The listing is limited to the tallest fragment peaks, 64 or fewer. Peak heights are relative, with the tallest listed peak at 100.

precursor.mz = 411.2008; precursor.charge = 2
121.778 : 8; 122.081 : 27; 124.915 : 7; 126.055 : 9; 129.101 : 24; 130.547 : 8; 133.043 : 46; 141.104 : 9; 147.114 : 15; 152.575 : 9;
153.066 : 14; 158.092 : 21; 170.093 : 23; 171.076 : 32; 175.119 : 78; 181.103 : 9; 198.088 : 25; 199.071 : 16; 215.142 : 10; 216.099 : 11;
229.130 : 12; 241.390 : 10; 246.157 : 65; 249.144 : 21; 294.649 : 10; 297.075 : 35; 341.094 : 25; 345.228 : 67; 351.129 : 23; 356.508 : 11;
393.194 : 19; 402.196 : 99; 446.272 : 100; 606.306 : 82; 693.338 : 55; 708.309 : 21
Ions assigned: 133.043 -> Imm-C(cam); 158.092 -> y1-NH3; 175.119 -> y1; 198.088 -> b2-H2O; 199.071 -> b2-NH3; 216.099 -> b2; 229.130 -> y2-NH3; 246.157 -> y2; 294.649 -> y5-H2O²⁺; 345.228 -> y3; 402.196 -> precursor-H2O²⁺; 446.272 -> y4; 606.306 -> y5; 693.338 -> y6
Best hit: QSC[Carbamidomethyl]TVAR
Conf.: confident, 99%
Chemical formula: C31H56N12O12S
Calculated mass: 820.3861 Da
Explained intensity: 65%
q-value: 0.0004
Source protein: 55 kDa erythrocyte membrane protein (Mpp1, P70290)
Precursor neutral mass: 820.387 Da
Order not fixed by the main ion series: none

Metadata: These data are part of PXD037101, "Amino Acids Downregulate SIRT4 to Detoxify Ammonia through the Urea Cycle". Organism: Mus musculus. Protein cleavage by trypsin. Note that the data were acquired on Orbitrap Fusion Lumos with HCD fragmentation.